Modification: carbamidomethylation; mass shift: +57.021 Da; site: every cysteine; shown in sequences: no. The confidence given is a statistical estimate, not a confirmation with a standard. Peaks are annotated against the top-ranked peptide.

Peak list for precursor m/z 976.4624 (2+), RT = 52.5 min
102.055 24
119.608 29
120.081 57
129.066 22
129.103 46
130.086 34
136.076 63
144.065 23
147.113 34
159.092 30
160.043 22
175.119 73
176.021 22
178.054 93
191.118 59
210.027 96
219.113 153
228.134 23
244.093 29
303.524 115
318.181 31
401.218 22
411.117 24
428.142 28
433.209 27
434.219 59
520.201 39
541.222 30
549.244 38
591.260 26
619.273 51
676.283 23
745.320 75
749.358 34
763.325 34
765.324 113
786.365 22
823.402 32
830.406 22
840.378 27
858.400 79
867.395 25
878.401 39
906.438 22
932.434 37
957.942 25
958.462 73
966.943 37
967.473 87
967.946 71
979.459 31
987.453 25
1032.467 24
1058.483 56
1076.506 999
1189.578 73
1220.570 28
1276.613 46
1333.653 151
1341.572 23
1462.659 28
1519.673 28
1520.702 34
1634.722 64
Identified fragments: 175.119 [y1], 434.219 [y3], 549.244 [y4], 765.324 [y6], 878.401 [y7], 979.459 [y8], 1076.506 [y9], 1189.578 [y10], 1276.613 [y11], 1333.653 [y12], 1462.659 [y13], 1634.722 [y15], 867.395 [y16 2+], 219.113 [b2], 318.181 [b3], 433.209 [b4], 619.273 [b6], 676.283 [b7], 763.325 [b8], 1058.483 [y9-H2O], 932.434 [y17-NH3 2+], 745.320 [b8-H2O], 858.400 [b9-H2O], 191.118 [a2], 967.946 [prec-NH3 2+], 244.093 [int GEG], 102.055 [E immonium], 120.081 [F immonium]
Peptide candidates: {"AFVDGEGSIPTLSEDMQR": "99%"}
Intensity explained: 65%
Stretches of unproven order: A1-F2, S13-E14, M16-Q17

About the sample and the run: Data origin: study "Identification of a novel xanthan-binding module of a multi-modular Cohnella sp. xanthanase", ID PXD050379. The sample is from Cohnella sp. Recorded for this sample: strain: 56 VKM B-36720; genome: JAZDQE000000000; material: culture supernatant (secretome); extract: in-gel tryptic digest. The protease used was trypsin. Spectra from Q Exactive HF, fragmentation method HCD.